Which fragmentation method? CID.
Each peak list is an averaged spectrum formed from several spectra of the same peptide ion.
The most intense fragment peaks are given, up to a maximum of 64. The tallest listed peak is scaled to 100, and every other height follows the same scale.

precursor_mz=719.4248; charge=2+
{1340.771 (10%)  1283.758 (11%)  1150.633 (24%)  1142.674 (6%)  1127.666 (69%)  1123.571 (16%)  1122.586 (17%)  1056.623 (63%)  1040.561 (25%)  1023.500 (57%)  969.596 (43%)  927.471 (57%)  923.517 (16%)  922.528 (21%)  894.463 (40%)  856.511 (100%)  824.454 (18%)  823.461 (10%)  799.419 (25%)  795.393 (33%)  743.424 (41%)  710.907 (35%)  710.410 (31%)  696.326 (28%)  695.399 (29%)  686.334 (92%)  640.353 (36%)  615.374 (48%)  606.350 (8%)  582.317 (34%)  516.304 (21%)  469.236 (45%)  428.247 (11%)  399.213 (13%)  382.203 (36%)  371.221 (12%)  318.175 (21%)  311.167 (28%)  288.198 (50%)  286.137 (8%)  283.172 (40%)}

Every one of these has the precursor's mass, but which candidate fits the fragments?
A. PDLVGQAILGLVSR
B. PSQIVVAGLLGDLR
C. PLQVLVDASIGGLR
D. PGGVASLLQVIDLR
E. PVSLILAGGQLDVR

The answer is D. b and y ion matches: 1 for A, 5 for B, 4 for C, 18 for D and 1 for E.

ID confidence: confident, 99%
Matched peaks: 283.172: a4, 288.198: y2, 311.167: b4, 371.221: internal-VASL, 382.203: b5, 469.236: b6, 516.304: y4, 582.317: b7, 615.374: y5, 695.399: b8, 710.410: parent-H2O 2+, 710.907: parent-NH3 2+, 743.424: y6, 823.461: b9, 856.511: y7, 922.528: b10, 923.517: b10 isotope, 969.596: y8, 1056.623: y9, 1127.666: y10, 1150.633: b12, 1283.758: y12, 1340.771: y13